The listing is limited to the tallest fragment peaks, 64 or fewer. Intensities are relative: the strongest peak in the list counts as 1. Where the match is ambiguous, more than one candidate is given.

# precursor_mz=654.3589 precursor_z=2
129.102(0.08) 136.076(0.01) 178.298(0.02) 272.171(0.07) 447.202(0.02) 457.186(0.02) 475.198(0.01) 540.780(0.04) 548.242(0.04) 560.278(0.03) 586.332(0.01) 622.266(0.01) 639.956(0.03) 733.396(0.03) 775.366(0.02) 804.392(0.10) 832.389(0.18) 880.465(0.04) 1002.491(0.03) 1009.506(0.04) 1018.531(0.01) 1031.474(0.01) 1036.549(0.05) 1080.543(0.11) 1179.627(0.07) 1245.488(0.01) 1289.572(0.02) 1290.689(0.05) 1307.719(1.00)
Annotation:
y2+ +PR: 272.171
y5+ +GKE: 586.332
y6+ +F: 733.396
y7+ +F: 880.465
y8+ +E: 1009.506
y9+ +A: 1080.543
y9++: 540.780
y10+ +V: 1179.627
b9+: 1036.549
b9-H2O+: 1018.531
Candidates, best first:
  KVAEFFGKEPR [near certain, 99%]
Molecular formula: C61H94N16O16; Calculated mass: 1306.7034 Da; Intensity explained: 21%; Backbone bonds with an ion: 7 of 10; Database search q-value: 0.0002; Measured neutral mass: 1306.703 Da

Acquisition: The protease used was trypsin. Spectrometer: Orbitrap Fusion Lumos. Fragment m/z values are singly charged equivalents where a charge could be assigned, and as recorded otherwise.